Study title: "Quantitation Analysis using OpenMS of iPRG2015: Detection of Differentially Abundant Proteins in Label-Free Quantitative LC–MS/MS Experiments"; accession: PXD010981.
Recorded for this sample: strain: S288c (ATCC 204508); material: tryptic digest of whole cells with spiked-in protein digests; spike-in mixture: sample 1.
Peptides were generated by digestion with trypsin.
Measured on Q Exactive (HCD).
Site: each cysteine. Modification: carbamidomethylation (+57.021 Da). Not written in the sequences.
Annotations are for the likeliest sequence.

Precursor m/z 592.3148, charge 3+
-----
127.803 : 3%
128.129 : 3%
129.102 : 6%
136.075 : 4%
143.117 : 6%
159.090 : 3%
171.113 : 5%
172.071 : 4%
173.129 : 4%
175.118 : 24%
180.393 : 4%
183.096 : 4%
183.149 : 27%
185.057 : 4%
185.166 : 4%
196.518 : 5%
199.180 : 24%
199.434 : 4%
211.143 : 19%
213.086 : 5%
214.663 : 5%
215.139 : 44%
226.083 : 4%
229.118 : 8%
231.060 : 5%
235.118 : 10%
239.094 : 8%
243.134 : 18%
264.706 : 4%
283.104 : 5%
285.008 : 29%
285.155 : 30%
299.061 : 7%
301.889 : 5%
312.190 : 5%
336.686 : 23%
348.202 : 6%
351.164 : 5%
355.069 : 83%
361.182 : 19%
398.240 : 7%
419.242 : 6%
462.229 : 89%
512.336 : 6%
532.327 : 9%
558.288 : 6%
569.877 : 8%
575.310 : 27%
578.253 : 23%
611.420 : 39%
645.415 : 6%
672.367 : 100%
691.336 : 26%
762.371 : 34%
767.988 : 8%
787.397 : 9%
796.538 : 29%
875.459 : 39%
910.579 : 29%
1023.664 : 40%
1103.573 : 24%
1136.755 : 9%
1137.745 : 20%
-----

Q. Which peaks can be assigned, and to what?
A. [(175.118, "y1 +R"), (361.182, "y3 +GE"), (462.229, "y4 +T"), (575.310, "y5 +I"), (672.367, "y6 +P"), (336.686, "y6 2+"), (787.397, "y7 +D"), (231.060, "b2 +DD"), (578.253, "b5 +LPH"), (691.336, "b6 +I"), (762.371, "b7 +A"), (875.459, "b8 +I"), (1103.573, "b10 +LD"), (558.288, "y5-NH3"), (183.149, "int(LP-CO)"), (211.143, "int(LP)"), (213.086, "int(DP)"), (215.139, "int(IT)"), (229.118, "int(DL)"), (235.118, "int(PH)"), (312.190, "int(PIT)"), (348.202, "int(LPH)"), (419.242, "int(PHIA)")]

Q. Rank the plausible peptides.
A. DDLPHIAILDPITGER [near certain, 99%]

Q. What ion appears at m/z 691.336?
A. m/z 691.336 is b6: the first 6 residues (DDLPHI), charge 1+.

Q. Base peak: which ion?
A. The peak at m/z 672.367 comes from y6, that is, the last 6 residues (PITGER), charge 1+.

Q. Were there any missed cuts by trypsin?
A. No site was missed.